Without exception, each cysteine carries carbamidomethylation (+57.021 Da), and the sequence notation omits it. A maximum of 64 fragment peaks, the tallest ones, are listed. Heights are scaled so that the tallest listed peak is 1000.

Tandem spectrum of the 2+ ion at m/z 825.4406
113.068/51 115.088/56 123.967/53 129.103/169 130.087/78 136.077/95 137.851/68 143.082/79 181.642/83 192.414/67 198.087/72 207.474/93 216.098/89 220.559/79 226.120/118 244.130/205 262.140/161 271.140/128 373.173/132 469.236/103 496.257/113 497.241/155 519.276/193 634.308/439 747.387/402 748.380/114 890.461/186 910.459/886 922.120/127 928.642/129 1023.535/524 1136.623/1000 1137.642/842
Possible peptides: {"AATNGVLLYLDKEDK": "firm, 99%"}
Mods: none | Chemical formula: C73H120N18O25 | Mass error: -0.3 ppm | Protein match: Cerebellin-4 (CBLN4, Q9NTU7) | Organism: Homo sapiens | Measured neutral mass: 1648.867 Da | Residues whose order the peaks leave open: N4-V6, K12-E13, D14-K15
What each peak is:
- 115.088: a2
- 129.103: y1-H2O
- 130.087: y1-NH3
- 136.077: imm. Y
- 143.082: b2
- 198.087: TN-H2O internal
- 216.098: TN internal
- 226.120: b3-H2O
- 244.130: b3
- 262.140: y2
- 271.140: NGV internal
- 373.173: y3-H2O
- 496.257: b6-H2O
- 497.241: b6-NH3
- 519.276: y4
- 634.308: y5
- 747.387: y6
- 910.459: y7
- 1023.535: y8
- 1136.623: y9

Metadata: The specimen is from Homo sapiens. MS2 fragmentation method: HCD.